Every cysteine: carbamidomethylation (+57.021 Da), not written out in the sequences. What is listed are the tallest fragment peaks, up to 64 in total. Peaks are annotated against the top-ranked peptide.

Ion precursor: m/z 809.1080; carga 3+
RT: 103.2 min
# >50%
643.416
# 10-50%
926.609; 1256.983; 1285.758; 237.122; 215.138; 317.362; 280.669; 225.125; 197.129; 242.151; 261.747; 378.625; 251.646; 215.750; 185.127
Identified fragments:
  643.416 y6
  926.609 y9 +ALV
  242.151 b2 +LQ
  225.125 b2-NH3
  185.127 int LA
  197.129 int VP
Plausible peptides:
  LQEYQQYASQFLALVPLSAKK (0.60)
  none of these (0.40)
Measured neutral mass: 2424.302 Da

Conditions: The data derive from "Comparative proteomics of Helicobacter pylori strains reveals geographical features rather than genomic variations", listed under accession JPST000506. Experimental condition: organism: Helicobacter pylori. The digesting enzyme was trypsin.